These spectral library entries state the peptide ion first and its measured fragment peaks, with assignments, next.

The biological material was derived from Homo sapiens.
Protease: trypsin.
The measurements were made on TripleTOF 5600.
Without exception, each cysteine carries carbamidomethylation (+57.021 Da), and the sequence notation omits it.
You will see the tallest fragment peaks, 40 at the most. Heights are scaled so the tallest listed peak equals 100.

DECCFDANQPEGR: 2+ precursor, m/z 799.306
120.0790; 12 [Imm-F]
217.0805; 25 [a2]
232.1356; 45
235.1116; 12
245.0782; 33 [b2]
377.1288; 12
405.1132; 13 [b3]
458.2187; 16
458.2278; 16
458.2400; 100 [y4]
488.7583; 8
507.1502; 8
552.2024; 8
583.1492; 8
586.2993; 16 [y5]
677.7550; 8
700.3477; 45 [y6]
771.3493; 16
771.3800; 54 [y7]
772.3660; 19
879.4125; 13
886.4006; 58 [y8]
886.4283; 26
886.4409; 30
887.3813; 13
1016.4359; 15 [y9-17]
1033.4136; 12
1033.4680; 25 [y9]
1033.4918; 37
1140.3759; 12 [b9]
1193.4823; 12
1193.4969; 37 [y10]
1193.5165; 50
1193.5262; 12
1353.5430; 8 [y11]
1354.5519; 22
Chance of being right: 99%

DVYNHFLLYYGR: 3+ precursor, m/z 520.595
86.0980; 66 [Imm-L/I]
120.0837; 50 [Imm-F]
121.0796; 23
136.0742; 22 [Imm-Y]
175.1156; 33 [y1]
187.1064; 100 [a2]
197.1223; 38
201.1353; 23
232.1430; 27 [y2]
242.1505; 27
299.1307; 22
395.1959; 43 [y3]
403.2190; 27
415.1631; 27
468.2102; 22
479.5810; 44
485.5956; 22
533.2692; 30
543.2827; 29
558.2579; 49 [y4]
598.7907; 44
664.8129; 22 [b10(2+)]
666.3568; 88
667.3365; 23
668.3210; 43
668.3697; 63
671.3502; 38 [y5]
673.3517; 76
728.3800; 18
728.4276; 27
763.4557; 23
784.4230; 49 [y6]
785.4057; 29
815.4171; 22
829.3757; 22
889.4524; 27
931.4993; 44 [y7]
931.5408; 22
1068.5332; 22 [y8]
1086.5695; 22
Chance of being right: 90%